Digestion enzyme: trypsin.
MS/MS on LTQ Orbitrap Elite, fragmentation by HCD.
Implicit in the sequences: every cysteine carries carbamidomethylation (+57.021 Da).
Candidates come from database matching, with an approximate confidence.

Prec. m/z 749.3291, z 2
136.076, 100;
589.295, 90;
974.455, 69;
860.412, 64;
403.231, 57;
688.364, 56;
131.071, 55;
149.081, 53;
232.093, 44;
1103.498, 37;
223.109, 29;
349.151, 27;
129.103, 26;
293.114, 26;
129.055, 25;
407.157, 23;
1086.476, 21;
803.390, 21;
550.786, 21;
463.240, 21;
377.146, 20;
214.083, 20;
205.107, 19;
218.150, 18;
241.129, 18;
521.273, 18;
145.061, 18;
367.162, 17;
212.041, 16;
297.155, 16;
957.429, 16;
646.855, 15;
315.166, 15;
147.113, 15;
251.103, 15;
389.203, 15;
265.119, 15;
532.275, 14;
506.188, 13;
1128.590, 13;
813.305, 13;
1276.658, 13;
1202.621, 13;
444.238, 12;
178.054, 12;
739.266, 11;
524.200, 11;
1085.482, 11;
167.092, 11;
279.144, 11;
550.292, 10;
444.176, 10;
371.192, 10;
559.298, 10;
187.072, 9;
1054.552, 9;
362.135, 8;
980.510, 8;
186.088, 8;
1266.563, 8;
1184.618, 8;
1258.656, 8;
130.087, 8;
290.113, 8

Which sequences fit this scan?
SGSYENGDVGEGQAK
Probability correct: 99%

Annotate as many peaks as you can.
129.103: y1-18
130.087: y1-17
136.076: imm Y
145.061: b2
147.113: y1
186.088: internal-GQ
187.072: internal-GE
214.083: b3-18
218.150: y2
223.109: internal-SY-28
232.093: b3
251.103: internal-SY
265.119: internal-YE-28
293.114: internal-YE
377.146: b4-18
403.231: y4
407.157: internal-YEN
506.188: b5-18
524.200: b5
532.275: y5
589.295: y6
688.364: y7
803.390: y8
860.412: y9
957.429: y10-17
974.455: y10
1085.482: y11-18
1086.476: y11-17
1103.498: y11
1266.563: y12

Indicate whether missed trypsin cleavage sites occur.
Zero missed sites.